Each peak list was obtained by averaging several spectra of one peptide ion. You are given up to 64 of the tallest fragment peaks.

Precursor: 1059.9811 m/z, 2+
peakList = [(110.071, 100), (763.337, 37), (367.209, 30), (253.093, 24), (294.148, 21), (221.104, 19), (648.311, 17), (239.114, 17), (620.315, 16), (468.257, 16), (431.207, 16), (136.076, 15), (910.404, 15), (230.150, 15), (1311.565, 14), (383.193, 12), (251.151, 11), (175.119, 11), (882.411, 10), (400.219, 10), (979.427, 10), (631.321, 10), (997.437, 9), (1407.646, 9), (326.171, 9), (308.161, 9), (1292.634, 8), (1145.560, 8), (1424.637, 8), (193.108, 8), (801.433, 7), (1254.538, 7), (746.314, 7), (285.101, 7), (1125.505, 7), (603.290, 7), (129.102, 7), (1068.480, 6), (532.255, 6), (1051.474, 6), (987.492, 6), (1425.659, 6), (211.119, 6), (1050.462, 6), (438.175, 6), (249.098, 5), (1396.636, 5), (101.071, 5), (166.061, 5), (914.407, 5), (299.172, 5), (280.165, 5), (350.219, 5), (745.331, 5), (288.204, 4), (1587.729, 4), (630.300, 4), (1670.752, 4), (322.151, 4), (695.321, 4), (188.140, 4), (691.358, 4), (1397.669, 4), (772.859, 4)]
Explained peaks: 294.148 y2 +M(ox)K, 431.207 y3 +H, 532.255 y4 +T, 695.321 y5 +Y, 326.171 b3 +Q(pyro)TL, 383.193 b4 +G, 648.311 b6 +QH, 763.337 b7 +D, 910.404 b8 +F, 997.437 b9 +S, 1068.480 b10 +A, 1125.505 b11 +G, 1254.538 b12 +E, 1311.565 b13 +G, 1424.637 b14 +L, 129.102 y1-H2O, 230.150 y2-CH4SO, 367.209 y3-CH4SO, 468.257 y4-CH4SO, 631.321 y5-CH4SO, 801.433 y7-CH4SO, 987.492 y9-CH4SO, 1145.560 y11-CH4SO, 1292.634 y12-CH4SO, 1407.646 y13-CH4SO, 308.161 b3-H2O, 630.300 b6-H2O, 745.331 b7-H2O, 746.314 b7-NH3, 979.427 b9-H2O, 1050.462 b10-H2O, 1670.752 b16-H2O, 620.315 a6, 882.411 a8, 1396.636 a14, 211.119 int TH-CO, 221.104 int TH-H2O, 239.114 int TH, 253.093 int HD, 285.101 int HM(ox), 299.172 int LGQ, 400.219 int TLGQ, 438.175 int GQHD, 101.071 Q immonium, 110.071 H immonium, 136.076 Y immonium, 1051.474 b10-H2O isotope, 1425.659 b14 isotope
Candidates, best first: {"Q(pyro)TLGQHDFSAGEGLYTHM(ox)K": "very strong"}
Modifications: cyclisation to pyroglutamate on Q1 and oxidation on M18; Formula: C92H135N25O31S; Calculated mass: 2117.9477 Da; Backbone bonds with an ion: 14 of 18; Protein: Aspartate--ammonia ligase (asnA, P00963); Position in protein: 79-97; Taxon: Escherichia coli

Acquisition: The sample originates from Escherichia coli. The data were collected using HCD fragmentation.